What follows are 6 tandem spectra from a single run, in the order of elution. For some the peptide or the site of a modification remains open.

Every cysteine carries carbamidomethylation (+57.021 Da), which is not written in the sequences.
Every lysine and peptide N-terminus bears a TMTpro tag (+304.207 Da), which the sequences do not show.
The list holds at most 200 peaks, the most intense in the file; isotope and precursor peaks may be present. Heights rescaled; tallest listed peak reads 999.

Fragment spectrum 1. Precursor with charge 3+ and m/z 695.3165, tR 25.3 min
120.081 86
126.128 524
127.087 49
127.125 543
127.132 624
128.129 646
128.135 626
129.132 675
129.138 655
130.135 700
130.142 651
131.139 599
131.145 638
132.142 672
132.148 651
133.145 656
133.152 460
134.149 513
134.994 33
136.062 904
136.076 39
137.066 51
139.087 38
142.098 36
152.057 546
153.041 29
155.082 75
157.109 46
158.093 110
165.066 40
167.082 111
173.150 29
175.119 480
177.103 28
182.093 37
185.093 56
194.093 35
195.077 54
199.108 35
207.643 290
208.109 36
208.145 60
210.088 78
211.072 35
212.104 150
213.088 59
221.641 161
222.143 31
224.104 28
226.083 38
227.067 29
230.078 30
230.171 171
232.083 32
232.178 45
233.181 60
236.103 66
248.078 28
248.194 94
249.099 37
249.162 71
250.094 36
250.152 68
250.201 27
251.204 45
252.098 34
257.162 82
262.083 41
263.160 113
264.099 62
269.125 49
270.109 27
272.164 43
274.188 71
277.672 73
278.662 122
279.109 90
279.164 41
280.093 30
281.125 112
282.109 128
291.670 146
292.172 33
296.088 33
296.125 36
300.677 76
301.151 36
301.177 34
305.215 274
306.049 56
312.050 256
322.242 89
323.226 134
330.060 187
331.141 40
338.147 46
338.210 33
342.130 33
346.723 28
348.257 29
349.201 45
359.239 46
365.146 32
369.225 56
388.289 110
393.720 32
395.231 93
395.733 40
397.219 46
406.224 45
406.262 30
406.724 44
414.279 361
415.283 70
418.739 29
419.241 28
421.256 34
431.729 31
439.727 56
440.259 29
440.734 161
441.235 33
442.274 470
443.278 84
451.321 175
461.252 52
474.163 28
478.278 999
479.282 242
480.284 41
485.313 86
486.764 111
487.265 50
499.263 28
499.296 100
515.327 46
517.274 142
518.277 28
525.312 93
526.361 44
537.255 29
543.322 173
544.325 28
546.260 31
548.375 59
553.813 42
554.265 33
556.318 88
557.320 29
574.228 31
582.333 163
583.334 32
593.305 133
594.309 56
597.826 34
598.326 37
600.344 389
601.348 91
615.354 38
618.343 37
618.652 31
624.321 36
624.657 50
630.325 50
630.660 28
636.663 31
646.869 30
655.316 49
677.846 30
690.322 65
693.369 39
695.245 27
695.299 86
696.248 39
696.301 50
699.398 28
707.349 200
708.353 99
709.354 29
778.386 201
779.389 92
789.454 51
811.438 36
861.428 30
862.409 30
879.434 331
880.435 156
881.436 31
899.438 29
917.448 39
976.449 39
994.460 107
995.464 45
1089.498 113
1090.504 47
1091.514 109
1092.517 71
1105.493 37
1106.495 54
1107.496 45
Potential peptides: {"HGY[+79.9663]EKY[+79.9663]NTM[+15.9949]R as its M+1 isotope": "toss-up, 50%", "HGYEKY[+79.9663]NT[+79.9663]M[+15.9949]R as its M+1 isotope": "long shot, 25%", "HGY[+79.9663]EKY[+79.9663]N[+0.9840]TM[+15.9949]R": "long shot, 10%", "HGY[+79.9663]EKYNT[+79.9663]M[+15.9949]R as its M+1 isotope": "long shot, 5%"}
Peaks accounted for, taking the likeliest candidate: y1 (175.119); y3(2+) (212.104); y4(2+) (269.125); b1 (442.274); b1(2+) (221.641); b2 (499.296); b2(2+) (250.152); y1-H2O (157.109); y1-NH3 (158.093); a1 (414.279); imm(Y) (136.076); whole tag (305.215); tag reporter (126.128); tag reporter (127.125); tag reporter (127.132); tag reporter (128.129); tag reporter (128.135); tag reporter (129.132); tag reporter (129.138); tag reporter (130.135); tag reporter (130.142); tag reporter (131.139); tag reporter (131.145); tag reporter (132.142); tag reporter (132.148); tag reporter (133.145); tag reporter (133.152); tag reporter (134.149); b1(2+) iso1 (222.143); a1 iso1 (415.283); b1 iso1 (443.278)

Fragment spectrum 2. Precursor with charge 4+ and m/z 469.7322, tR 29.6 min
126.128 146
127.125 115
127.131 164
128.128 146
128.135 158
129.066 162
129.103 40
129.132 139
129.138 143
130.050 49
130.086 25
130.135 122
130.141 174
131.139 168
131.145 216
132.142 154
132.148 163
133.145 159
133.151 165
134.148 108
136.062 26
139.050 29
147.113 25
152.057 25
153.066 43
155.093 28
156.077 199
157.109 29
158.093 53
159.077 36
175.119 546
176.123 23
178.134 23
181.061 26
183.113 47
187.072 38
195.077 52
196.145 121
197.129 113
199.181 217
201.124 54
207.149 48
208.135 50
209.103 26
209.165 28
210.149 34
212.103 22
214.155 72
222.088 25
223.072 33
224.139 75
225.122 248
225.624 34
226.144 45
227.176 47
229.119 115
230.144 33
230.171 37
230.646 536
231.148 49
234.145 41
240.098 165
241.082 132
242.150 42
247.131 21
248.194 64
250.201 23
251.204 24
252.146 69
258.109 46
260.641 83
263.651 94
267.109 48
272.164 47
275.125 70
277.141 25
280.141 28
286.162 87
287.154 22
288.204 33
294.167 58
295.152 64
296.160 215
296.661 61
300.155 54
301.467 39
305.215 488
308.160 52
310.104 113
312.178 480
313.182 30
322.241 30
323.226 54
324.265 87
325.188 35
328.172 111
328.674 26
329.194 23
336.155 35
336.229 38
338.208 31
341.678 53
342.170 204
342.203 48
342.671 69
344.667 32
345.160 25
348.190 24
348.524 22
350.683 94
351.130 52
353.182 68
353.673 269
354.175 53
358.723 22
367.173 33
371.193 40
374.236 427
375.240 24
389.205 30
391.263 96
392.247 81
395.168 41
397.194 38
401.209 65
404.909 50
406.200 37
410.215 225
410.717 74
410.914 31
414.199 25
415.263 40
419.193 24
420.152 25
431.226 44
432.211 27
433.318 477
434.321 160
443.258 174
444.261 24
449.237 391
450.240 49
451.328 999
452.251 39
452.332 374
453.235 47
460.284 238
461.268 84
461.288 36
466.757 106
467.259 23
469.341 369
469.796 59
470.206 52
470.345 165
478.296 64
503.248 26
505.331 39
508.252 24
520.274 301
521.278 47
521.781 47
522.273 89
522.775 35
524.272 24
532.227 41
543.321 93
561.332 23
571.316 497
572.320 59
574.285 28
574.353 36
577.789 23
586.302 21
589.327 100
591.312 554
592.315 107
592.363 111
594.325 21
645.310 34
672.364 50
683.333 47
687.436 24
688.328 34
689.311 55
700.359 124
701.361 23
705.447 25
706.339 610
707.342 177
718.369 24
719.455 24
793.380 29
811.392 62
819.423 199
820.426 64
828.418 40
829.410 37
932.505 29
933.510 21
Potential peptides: no reliable match

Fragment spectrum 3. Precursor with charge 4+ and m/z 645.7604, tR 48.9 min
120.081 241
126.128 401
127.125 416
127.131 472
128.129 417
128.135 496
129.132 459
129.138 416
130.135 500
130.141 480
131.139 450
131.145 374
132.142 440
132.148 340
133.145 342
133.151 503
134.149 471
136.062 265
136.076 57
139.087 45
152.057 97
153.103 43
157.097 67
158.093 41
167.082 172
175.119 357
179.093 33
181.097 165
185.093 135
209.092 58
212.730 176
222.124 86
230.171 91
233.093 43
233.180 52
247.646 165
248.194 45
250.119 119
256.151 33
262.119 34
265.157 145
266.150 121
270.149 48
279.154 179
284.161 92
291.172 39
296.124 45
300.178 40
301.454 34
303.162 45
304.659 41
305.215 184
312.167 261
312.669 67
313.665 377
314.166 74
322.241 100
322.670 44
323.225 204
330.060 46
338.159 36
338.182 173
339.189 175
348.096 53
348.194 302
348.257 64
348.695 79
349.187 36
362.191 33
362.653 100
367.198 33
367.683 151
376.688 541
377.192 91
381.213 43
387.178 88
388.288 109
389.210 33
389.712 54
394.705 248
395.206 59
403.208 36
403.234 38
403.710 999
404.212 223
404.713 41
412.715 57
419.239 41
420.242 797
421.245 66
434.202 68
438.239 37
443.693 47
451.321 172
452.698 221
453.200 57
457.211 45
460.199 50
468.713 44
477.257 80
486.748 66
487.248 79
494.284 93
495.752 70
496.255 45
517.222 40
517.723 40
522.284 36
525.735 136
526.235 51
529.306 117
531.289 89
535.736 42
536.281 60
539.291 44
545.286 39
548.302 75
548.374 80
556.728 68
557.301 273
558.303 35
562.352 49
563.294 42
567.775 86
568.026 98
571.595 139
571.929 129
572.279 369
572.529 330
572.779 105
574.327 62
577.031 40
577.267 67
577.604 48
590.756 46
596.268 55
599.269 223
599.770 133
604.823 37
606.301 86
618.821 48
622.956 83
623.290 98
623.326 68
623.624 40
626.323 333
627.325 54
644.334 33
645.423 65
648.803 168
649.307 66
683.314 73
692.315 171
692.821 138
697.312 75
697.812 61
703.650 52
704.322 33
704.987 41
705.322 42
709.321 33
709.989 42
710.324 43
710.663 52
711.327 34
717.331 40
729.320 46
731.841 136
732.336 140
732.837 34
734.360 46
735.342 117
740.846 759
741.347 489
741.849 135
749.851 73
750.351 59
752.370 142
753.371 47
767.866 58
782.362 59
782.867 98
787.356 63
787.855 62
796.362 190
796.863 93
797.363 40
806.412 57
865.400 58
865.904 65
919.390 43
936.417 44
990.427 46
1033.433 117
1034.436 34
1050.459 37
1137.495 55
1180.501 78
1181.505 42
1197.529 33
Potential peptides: {"DHS[+79.9663]PT[+79.9663]PSVFNS[+79.9663]DEERYR": "near certain, 98%"}
Formula: C94[13C]7H154N27[15N]2O44P3 | Matched intensity: 60%
Peaks accounted for: y1 (175.119); y2 (338.182); y3 (494.284); y3(2+) (247.646); y4 (623.326); y4(2+) (312.167); y5 (752.370); y5(2+) (376.688); y6(2+) (434.202); b1 (420.242); b2 (557.301); b2(2+) (279.154); b3(2+) (362.653); y1-NH3 (158.093); y3-NH3 (477.257); y4-NH3 (606.301); y4-H2O(2+) (303.162); y5-H2O (734.360); y5-NH3 (735.342); y5-H2O(2+) (367.683); y7-H3PO4 (936.417); y7-H3PO4(2+) (468.713); y8-H3PO4 (1050.459); y8-H3PO4(2+) (525.735); y9-H3PO4 (1197.529); y9-H3PO4(2+) (599.269); y10-H3PO4(2+) (648.803); y11-H3PO4(2+) (692.315); y12-H3PO4(2+) (740.846); b2-H2O (539.291); b2-H2O(2+) (270.149); b3-H3PO4 (626.323); b3-H3PO4(2+) (313.665); b4-H3PO4(2+) (362.191); b5-H3PO4(2+) (452.698); a2 (529.306); int(PS-CO) (157.097); int(PS-H2O) (167.082); int(PS) (185.093); int(FN) (262.119); int(PSV-H2O) (266.150); int(PSV) (284.161); imm(F) (120.081); imm(Y) (136.076); whole tag (305.215); tag reporter (126.128); tag reporter (127.125); tag reporter (127.131); tag reporter (128.129); tag reporter (128.135); tag reporter (129.132); tag reporter (129.138); tag reporter (130.135); tag reporter (130.141); tag reporter (131.139); tag reporter (131.145); tag reporter (132.142); tag reporter (132.148); tag reporter (133.145); tag reporter (133.151); tag reporter (134.149); y4(2+) iso1 (312.669); b3-H3PO4(2+) iso1 (314.166); y5(2+) iso1 (377.192); b1 iso1 (421.245); b5-H3PO4(2+) iso1 (453.200); y8-H3PO4(2+) iso1 (526.235); b2 iso1 (558.303); y9-H3PO4(2+) iso1 (599.770); b3-H3PO4 iso1 (627.325); y10-H3PO4(2+) iso1 (649.307); y11-H3PO4(2+) iso1 (692.821); y12-H3PO4(2+) iso1 (741.347); y12-H3PO4(2+) iso2 (741.849); y5 iso1 (753.371)

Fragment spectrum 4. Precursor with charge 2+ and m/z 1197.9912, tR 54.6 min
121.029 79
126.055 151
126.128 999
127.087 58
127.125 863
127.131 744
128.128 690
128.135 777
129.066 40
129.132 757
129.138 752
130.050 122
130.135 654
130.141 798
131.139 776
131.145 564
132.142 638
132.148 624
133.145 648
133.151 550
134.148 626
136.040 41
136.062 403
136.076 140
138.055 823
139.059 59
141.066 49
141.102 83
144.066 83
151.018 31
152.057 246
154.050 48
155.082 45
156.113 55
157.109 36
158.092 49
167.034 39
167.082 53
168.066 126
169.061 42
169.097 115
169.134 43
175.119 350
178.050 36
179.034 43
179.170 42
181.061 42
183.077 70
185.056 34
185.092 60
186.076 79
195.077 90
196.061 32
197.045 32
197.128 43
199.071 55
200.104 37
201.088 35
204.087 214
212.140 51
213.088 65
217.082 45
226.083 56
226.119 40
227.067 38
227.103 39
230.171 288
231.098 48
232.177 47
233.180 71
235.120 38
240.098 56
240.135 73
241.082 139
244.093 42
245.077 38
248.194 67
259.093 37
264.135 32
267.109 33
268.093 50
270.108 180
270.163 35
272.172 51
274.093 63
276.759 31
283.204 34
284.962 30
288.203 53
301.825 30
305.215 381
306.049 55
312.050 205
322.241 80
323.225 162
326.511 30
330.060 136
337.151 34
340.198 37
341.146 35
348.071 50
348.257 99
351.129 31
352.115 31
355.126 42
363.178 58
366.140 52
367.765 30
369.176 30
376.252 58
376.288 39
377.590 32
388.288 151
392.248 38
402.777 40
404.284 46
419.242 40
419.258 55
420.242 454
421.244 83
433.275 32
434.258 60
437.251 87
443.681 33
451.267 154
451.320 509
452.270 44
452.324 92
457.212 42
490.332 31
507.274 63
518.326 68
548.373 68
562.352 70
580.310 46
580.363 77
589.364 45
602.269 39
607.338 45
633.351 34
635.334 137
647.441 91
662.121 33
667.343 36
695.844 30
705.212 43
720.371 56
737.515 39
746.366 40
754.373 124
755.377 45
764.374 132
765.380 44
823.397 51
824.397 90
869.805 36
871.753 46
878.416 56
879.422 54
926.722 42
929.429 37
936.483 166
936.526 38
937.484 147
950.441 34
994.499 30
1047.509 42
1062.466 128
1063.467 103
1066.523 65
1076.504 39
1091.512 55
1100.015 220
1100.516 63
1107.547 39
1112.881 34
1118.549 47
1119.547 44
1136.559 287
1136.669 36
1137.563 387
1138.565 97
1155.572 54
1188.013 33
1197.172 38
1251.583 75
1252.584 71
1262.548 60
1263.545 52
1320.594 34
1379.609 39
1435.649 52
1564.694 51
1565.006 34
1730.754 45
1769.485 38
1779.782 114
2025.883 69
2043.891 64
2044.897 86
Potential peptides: {"DSQENS[+79.9663]DAELS[+79.9663]SSEYIR as its M+1 isotope": "very likely, 95%"}
Formula: C85[13C]7H147N23[15N]2O45P2 | Matched intensity: 60%
Peaks accounted for: y1 (175.119); y2 (288.203); y3 (451.267); y4 (580.310); y5 (667.343); y6 (754.373); b1 (420.242); b2 (507.274); b3 (635.334); b4 (764.374); b5 (878.416); y1-H2O (157.109); y1-NH3 (158.092); y7-H3PO4 (823.397); y8-H3PO4 (936.483); y10-H3PO4 (1136.559); y11-H3PO4 (1251.583); b4-H2O (746.366); b7-H3PO4 (1062.466); b9-H3PO4 (1262.548); a1 (392.248); a3 (607.338); imm(Y) (136.076); whole tag (305.215); tag reporter (126.128); tag reporter (127.125); tag reporter (127.131); tag reporter (128.128); tag reporter (128.135); tag reporter (129.132); tag reporter (129.138); tag reporter (130.135); tag reporter (130.141); tag reporter (131.139); tag reporter (131.145); tag reporter (132.142); tag reporter (132.148); tag reporter (133.145); tag reporter (133.151); tag reporter (134.148); b1 iso1 (421.244); y3 iso1 (452.270); y6 iso1 (755.377); b4 iso1 (765.380); y7-H3PO4 iso1 (824.397); b5 iso1 (879.422); y8-H3PO4 iso1 (937.484); b7-H3PO4 iso1 (1063.467); y10-H3PO4 iso1 (1137.563); y10-H3PO4 iso2 (1138.565); y11-H3PO4 iso1 (1252.584); b9-H3PO4 iso1 (1263.545)

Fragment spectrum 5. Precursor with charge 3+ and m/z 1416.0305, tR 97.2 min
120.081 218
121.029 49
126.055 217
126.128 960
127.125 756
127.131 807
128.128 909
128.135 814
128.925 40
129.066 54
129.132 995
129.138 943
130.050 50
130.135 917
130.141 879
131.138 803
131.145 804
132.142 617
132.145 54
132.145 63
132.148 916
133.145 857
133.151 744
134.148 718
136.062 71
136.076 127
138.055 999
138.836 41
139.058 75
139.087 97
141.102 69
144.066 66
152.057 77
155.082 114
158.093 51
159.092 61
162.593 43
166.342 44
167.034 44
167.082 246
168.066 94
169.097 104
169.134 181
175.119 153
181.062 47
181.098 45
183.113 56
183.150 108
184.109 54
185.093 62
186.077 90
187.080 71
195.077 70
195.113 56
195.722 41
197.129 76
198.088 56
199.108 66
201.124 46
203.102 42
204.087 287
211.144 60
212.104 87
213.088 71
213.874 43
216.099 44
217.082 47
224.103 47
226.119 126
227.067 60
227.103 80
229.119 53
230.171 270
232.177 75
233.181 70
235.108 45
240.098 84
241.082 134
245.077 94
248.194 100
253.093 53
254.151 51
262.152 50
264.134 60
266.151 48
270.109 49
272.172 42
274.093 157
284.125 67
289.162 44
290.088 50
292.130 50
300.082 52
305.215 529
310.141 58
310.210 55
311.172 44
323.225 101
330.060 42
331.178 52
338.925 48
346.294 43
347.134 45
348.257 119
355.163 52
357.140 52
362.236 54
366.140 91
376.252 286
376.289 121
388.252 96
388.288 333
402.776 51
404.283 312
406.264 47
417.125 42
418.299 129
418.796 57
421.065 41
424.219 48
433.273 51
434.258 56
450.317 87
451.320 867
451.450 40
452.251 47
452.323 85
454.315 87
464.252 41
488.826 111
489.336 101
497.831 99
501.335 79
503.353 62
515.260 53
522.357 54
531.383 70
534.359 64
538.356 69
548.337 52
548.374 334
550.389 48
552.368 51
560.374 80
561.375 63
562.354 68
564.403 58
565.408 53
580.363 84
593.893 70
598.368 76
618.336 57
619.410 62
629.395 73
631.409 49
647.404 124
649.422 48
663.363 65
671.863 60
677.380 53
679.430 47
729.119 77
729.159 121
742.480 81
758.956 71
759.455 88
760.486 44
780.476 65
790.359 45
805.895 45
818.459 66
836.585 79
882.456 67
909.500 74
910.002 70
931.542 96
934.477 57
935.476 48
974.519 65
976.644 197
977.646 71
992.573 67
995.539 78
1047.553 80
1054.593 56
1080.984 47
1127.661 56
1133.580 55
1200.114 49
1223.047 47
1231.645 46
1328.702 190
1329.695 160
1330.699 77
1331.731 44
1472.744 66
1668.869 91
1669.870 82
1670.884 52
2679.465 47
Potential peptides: {"ALASIYS[+79.9663]PDHTNNSFSSNPSTPVGSPPSLSAGTAVWSR as its M+2 isotope": "toss-up, 55%", "ALASIYSPDHTNNSFSSNPST[+79.9663]PVGSPPSLSAGTAVWSR as its M+2 isotope": "long shot, 10%", "ALASIY[+79.9663]SPDHTNNSFSSNPSTPVGSPPSLSAGTAVWSR as its M+2 isotope": "long shot, 5%"}
Peaks accounted for, taking the likeliest candidate: y1 (175.119); y2 (262.152); y5 (618.336); y8(2+) (424.219); y9 (934.477); y10 (1047.553); y12 (1231.645); y13 (1328.702); y15 (1472.744); y17 (1668.869); b1 (376.252); b2 (489.336); b3 (560.374); b4 (647.404); b5 (760.486); y1-NH3 (158.093); b4-H2O (629.395); b5-H2O (742.480); b7-H3PO4 (992.573); a1 (348.257); a4 (619.410); imm(F) (120.081); imm(Y) (136.076); imm(W) (159.092); whole tag (305.215); tag reporter (126.128); tag reporter (127.125); tag reporter (127.131); tag reporter (128.128); tag reporter (128.135); tag reporter (129.132); tag reporter (129.138); tag reporter (130.135); tag reporter (130.141); tag reporter (131.138); tag reporter (131.145); tag reporter (132.142); tag reporter (132.145); tag reporter (132.145); tag reporter (132.148); tag reporter (133.145); tag reporter (133.151); tag reporter (134.148); b3 iso1 (561.375); y9 iso1 (935.476); y13 iso1 (1329.695); y13 iso2 (1330.699); y17 iso1 (1669.870); y17 iso2 (1670.884)

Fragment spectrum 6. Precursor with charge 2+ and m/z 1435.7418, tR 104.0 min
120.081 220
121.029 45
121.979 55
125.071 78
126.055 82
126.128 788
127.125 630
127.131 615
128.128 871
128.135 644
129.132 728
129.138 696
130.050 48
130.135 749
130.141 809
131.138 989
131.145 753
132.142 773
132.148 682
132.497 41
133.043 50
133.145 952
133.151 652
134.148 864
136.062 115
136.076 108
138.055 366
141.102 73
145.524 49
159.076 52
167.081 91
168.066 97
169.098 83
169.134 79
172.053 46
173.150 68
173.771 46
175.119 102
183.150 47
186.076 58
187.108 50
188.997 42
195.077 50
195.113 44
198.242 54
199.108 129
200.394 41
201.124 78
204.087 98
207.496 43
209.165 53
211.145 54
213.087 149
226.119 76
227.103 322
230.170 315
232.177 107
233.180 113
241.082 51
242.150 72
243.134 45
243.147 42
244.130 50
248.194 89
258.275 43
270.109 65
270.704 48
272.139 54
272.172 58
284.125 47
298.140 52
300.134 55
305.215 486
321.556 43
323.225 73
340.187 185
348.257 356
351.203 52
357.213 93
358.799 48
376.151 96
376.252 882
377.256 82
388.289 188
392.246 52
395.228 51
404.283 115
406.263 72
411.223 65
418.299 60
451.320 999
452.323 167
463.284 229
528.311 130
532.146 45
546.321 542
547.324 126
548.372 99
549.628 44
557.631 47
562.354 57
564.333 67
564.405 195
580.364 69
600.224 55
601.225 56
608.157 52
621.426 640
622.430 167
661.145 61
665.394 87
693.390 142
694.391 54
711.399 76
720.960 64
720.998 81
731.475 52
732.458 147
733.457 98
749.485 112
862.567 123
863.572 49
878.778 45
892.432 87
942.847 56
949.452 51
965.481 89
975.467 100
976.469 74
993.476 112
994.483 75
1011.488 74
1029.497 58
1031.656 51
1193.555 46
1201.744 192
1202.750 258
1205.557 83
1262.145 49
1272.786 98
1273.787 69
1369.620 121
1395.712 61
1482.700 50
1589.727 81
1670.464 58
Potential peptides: {"ASTFCGT[+79.9663]PDYIAPEILQGLK as its M+1 isotope": "toss-up, 50%", "ASTFCGTPDY[+79.9663]IAPEILQGLK as its M+1 isotope": "toss-up, 50%"}
Peaks accounted for, taking the likeliest candidate: y1 (451.320); y2 (564.405); y3 (621.426); y4 (749.485); y5 (862.567); y8 (1201.744); y9 (1272.786); b1 (376.252); b2 (463.284); b3 (564.333); b4 (711.399); y4-H2O (731.475); y4-NH3 (732.458); b3-H2O (546.321); b4-H2O (693.390); b7-H3PO4 (1011.488); a1 (348.257); int(AP-CO) (141.102); int(AP) (169.098); int(PE-CO) (199.108); int(PD) (213.087); int(PE) (227.103); int(LQ) (242.150); int(EI) (243.134); int(APE) (298.140); int(PEI) (340.187); int(PDY) (376.151); int(IAPE) (411.223); imm(F) (120.081); imm(C(cam)) (133.043); imm(Y) (136.076); whole tag (305.215); tag reporter (126.128); tag reporter (127.125); tag reporter (127.131); tag reporter (128.128); tag reporter (128.135); tag reporter (129.132); tag reporter (129.138); tag reporter (130.135); tag reporter (130.141); tag reporter (131.138); tag reporter (131.145); tag reporter (132.142); tag reporter (132.148); tag reporter (133.145); tag reporter (133.151); tag reporter (134.148); b1 iso1 (377.256); y1 iso1 (452.323); b3-H2O iso1 (547.324); y3 iso1 (622.430); b4-H2O iso1 (694.391); y4-NH3 iso1 (733.457); y5 iso1 (863.572); y8 iso1 (1202.750); y9 iso1 (1273.787)

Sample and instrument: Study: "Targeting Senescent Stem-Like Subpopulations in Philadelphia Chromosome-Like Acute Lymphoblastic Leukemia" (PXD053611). Species of origin: Mus musculus. Conditions of this sample: run type: fraction series; material: leukemia cells from xenograft; health: CRLF2-rearranged Ph-like B-cell acute lymphoblastic leukemia; treatment: ruxolitinib in vivo; extract: TiO2 phosphopeptide enrichment; mixed channels: ruxolitinib 0, 3, 7, 28, 56 days in two xenograft models; fraction: 3. Protein digestion was performed with trypsin. Tandem mass spectra were obtained on Q Exactive HF by means of HCD fragmentation.